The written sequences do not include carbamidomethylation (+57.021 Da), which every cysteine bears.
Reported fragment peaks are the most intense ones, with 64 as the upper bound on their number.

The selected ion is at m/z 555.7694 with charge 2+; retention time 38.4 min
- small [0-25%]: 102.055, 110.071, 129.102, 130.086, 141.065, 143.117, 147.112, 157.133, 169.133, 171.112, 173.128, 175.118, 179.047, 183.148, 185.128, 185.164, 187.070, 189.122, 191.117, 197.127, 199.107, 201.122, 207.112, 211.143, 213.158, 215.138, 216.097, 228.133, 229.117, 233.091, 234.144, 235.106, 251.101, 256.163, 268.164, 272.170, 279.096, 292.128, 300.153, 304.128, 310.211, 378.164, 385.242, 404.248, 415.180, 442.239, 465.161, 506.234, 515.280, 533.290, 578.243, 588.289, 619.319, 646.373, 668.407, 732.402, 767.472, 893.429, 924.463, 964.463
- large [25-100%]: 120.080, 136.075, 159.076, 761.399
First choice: DAYDIEGISK (prob. 0.99)
PTMs: none; Formula: C48H75N11O19; Calculated mass: 1109.5241 Da; Mass error: +0.2 ppm; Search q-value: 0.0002; Measured neutral mass: 1109.524 Da
Peaks accounted for: 102.055 is imm. E | 129.102 is y1-H2O | 130.086 is y1-NH3 | 136.075 is imm. Y | 143.117 is int. GI-CO | 147.112 is y1 | 159.076 is a2 | 171.112 is int. GI | 173.128 is int. IS-CO | 187.070 is b2 | 201.122 is int. IS | 207.112 is int. AY-CO | 229.117 is int. DI | 234.144 is y2 | 235.106 is int. AY | 251.101 is int. YD-CO | 279.096 is int. YD | 300.153 is int. IEG | 404.248 is y4 | 415.180 is int. DIEG | 465.161 is b4 | 515.280 is y5-H2O | 533.290 is y5 | 578.243 is b5 | 646.373 is y6 | 761.399 is y7 | 924.463 is y8

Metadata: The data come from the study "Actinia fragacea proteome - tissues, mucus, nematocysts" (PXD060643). The sample material stems from Actinia fragacea. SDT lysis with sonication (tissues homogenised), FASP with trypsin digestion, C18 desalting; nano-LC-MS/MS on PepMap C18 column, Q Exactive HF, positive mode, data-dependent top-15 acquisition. Experimental condition: extract: SDT buffer protein extract, trypsin digest. Proteins were digested with trypsin. Tandem mass spectra were obtained on Q Exactive HF.